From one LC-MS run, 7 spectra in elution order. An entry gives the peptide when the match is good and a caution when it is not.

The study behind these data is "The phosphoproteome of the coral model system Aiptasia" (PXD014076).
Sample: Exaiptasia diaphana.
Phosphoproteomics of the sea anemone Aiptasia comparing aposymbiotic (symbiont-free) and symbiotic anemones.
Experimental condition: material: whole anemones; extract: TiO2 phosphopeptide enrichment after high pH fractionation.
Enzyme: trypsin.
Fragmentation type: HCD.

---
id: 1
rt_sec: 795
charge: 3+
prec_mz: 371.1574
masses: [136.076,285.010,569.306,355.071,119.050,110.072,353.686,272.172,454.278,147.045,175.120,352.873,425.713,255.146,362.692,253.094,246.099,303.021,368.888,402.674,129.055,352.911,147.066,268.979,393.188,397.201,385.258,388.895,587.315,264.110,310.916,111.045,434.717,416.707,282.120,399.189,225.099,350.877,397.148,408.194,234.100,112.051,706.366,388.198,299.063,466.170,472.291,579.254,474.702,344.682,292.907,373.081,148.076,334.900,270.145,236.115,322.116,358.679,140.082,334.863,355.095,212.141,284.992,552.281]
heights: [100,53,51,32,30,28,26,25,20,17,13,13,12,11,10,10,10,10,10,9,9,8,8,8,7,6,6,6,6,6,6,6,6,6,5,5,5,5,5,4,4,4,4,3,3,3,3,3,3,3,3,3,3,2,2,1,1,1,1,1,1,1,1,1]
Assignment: YGSHDS[Phospho]LPR (strong)
Protein match: G-protein coupled receptors family 1 profile domain-containing protein (A0A913X7H3)
Species: Exaiptasia diaphana
Ion assignments:
  136.076 Imm-Y
  569.306 y5-H3PO4
  110.072 Imm-H
  353.686 y6-H3PO4++
  272.172 y2
  454.278 y4-H3PO4
  175.120 y1
  425.713 y8-H3PO4++
  255.146 y2-NH3
  253.094 int. HD
  402.674 y6++
  397.201 y7-H3PO4++
  385.258 y3
  264.110 int. GSH-H2O
  282.120 int. GSH
  225.099 int. SH
  397.148 int. GSHD
  706.366 y6-H3PO4
  474.702 y8++

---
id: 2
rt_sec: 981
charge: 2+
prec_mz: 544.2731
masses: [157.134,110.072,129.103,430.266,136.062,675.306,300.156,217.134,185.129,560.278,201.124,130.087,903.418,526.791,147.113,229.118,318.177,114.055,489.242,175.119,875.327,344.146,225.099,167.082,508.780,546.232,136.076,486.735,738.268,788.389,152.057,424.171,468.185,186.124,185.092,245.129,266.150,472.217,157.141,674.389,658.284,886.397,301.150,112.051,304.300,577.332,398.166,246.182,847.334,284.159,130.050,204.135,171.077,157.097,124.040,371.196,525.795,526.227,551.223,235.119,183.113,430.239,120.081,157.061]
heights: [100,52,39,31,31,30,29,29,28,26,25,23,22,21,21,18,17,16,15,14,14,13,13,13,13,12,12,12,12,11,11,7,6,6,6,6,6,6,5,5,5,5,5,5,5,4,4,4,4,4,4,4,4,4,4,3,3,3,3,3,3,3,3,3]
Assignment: AIDLDAGNNGK (very strong)
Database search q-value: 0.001
Protein match: Uncharacterized protein (A0A913X787)
Species: Exaiptasia diaphana
Ion assignments:
  157.134 a2
  129.103 y1-H2O
  675.306 y7
  300.156 b3
  185.129 b2
  560.278 y6
  201.124 int. ID-CO
  130.087 y1-NH3
  903.418 y9
  147.113 y1
  229.118 int. ID
  318.177 y3
  489.242 y5
  344.146 int. DLD
  788.389 y8
  186.124 y2-H2O
  472.217 y5-NH3
  658.284 y7-NH3
  886.397 y9-NH3
  301.150 y3-NH3
  204.135 y2

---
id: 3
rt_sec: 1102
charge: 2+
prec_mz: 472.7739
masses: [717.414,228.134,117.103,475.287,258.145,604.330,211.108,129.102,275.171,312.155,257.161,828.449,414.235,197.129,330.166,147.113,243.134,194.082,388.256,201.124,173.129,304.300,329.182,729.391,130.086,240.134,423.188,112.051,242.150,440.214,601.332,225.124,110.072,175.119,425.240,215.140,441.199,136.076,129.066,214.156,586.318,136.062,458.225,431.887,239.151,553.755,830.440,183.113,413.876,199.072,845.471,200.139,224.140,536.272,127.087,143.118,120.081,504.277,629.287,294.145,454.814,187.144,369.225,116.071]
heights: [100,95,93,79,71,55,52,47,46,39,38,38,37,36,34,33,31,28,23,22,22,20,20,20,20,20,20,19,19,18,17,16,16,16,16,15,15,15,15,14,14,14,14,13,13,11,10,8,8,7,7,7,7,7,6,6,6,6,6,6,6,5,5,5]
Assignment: VQIESLQK (very strong)
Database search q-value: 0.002
Protein match: Uncharacterized protein (A0A913WWE5)
Species: Exaiptasia diaphana
Ion assignments:
  717.414 y6
  228.134 b2
  475.287 y4
  258.145 y2-NH3
  604.330 y5
  211.108 b2-NH3
  129.102 y1-H2O
  275.171 y2
  312.155 int. IES-H2O
  257.161 y2-H2O
  828.449 y7-NH3
  414.235 y7-H2O++
  330.166 int. IES
  147.113 y1
  243.134 int. IE
  388.256 y3
  201.124 int. SL
  173.129 int. SL-CO
  329.182 int. SLQ
  130.086 y1-NH3
  242.150 int. QI
  225.124 int. IE-H2O
  215.140 int. IE-CO
  214.156 int. QI-CO
  586.318 y5-H2O
  458.225 int. QIES
  183.113 int. SL-H2O
  845.471 y7
  200.139 a2

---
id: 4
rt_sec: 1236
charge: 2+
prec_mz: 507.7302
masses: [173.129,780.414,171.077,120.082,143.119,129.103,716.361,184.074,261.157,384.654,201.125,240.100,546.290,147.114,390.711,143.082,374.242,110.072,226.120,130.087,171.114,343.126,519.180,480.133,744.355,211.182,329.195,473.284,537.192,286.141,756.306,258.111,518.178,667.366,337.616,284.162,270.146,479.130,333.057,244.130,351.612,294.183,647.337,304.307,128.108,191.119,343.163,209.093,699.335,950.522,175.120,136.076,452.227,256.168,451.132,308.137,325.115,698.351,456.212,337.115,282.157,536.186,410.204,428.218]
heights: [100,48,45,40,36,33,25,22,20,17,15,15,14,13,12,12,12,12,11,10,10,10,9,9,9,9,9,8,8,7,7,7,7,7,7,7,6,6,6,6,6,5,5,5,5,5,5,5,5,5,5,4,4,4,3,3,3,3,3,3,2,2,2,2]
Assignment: SLS[Phospho]TGDLNK (very strong)
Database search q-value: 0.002
Protein match: Uncharacterized protein (A0A913XAP0)
Species: Exaiptasia diaphana
Ion assignments:
  173.129 a2
  129.103 y1-H2O
  716.361 y7-H3PO4
  261.157 y2
  201.125 b2
  546.290 y5
  147.114 y1
  374.242 y3
  130.087 y1-NH3
  286.141 int. GDL
  270.146 b3-H3PO4
  244.130 y2-NH3
  647.337 y6
  343.163 int. DLN
  428.218 b5-H3PO4

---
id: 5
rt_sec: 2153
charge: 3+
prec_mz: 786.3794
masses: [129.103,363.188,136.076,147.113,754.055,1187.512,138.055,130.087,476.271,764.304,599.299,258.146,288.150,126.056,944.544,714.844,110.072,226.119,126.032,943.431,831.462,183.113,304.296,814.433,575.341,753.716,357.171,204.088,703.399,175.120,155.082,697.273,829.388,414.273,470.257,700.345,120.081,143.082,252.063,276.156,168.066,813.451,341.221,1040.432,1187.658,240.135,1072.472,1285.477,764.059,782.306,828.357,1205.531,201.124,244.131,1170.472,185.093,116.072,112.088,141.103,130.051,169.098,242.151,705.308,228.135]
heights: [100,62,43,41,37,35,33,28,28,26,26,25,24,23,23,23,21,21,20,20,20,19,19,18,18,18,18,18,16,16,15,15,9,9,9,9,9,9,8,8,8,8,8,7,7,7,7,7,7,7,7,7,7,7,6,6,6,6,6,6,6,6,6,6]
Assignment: RMS[Phospho]LETENEDKLQQVISEK (strong)
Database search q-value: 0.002
Ion assignments:
  129.103 y1-H2O
  363.188 y3
  147.113 y1
  754.055 prec-H3PO4+++ 13C
  1187.512 b10-H3PO4
  130.087 y1-NH3
  476.271 y4
  599.299 b5-H3PO4
  258.146 y2-H2O
  288.150 b2
  944.544 y8
  714.844 b12-H3PO4++
  943.431 b8-H3PO4
  831.462 y7
  183.113 int. IS-H2O
  814.433 y7-NH3
  575.341 y5
  753.716 prec-H3PO4+++
  357.171 b3-H3PO4
  703.399 y6
  697.273 b5
  829.388 b7-H3PO4
  470.257 b4-H3PO4
  700.345 b6-H3PO4
  276.156 y2
  813.451 y7-H2O
  341.221 int. QVI
  1187.658 y10
  1072.472 b9-H3PO4
  1285.477 b10
  201.124 int. IS
  244.131 int. DK
  112.088 Imm-R-NH3
  242.151 int. LQ
  228.135 int. QV

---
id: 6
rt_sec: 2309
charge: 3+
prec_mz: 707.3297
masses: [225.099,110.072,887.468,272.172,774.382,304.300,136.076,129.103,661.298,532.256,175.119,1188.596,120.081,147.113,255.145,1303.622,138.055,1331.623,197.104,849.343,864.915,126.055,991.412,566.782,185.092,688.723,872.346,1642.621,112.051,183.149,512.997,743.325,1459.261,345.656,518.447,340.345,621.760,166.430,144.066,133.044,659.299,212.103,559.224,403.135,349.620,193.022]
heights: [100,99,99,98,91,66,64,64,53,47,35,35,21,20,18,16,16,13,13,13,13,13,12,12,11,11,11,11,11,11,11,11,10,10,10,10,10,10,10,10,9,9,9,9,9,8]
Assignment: HSPS[Phospho]ISKDSDVLLEMEPR (weak) / HSPSIS[Phospho]KDSDVLLEMEPR (very weak)
Localization is not certain.
Protein match: Anoctamin dimerisation domain-containing protein (A0A913YL07)
Species: Exaiptasia diaphana
Ion assignments under the best match:
  225.099 b2
  110.072 Imm-H
  887.468 y7
  272.172 y2
  774.382 y6
  661.298 y5
  532.256 y4
  175.119 y1
  1188.596 y10
  255.145 y2-NH3
  1303.622 y11
  197.104 a2
  185.092 int. SP

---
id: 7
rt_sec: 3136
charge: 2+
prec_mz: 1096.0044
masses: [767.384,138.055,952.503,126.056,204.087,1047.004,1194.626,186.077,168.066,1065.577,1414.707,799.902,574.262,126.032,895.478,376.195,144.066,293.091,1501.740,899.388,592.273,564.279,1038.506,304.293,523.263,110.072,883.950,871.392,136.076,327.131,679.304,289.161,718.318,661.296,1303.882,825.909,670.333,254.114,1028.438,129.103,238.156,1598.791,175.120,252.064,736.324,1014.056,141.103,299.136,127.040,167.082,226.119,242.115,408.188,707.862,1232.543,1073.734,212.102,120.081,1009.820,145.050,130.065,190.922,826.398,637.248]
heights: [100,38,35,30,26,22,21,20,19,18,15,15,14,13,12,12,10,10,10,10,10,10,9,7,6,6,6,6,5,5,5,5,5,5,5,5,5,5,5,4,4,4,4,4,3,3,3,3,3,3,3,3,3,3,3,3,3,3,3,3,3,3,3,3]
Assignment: [Gln->pyro-Glu]-QGGTVS[Phospho]PSGYELGKPFFSGGR (very strong)
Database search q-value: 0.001
Protein match: Uncharacterized protein (A0A913WU61)
Species: Exaiptasia diaphana
Ion assignments:
  767.384 y7
  952.503 y9
  1047.004 prec-H3PO4++
  1194.626 y11
  1065.577 y10
  1414.707 y13
  799.902 y15++
  895.478 y8
  376.195 y4
  1501.740 y14
  899.388 b10-H3PO4
  592.273 b7-H3PO4
  523.263 y5
  883.950 y17-H3PO4++
  136.076 Imm-Y
  327.131 b4
  679.304 b8-H3PO4
  289.161 y3
  670.333 y6
  1028.438 b11-H3PO4
  1598.791 y15
  175.120 y1
  736.324 b9-H3PO4
  299.136 a4
  242.115 int. PSG
  408.188 b5-H2O
  707.862 y13++
  120.081 Imm-F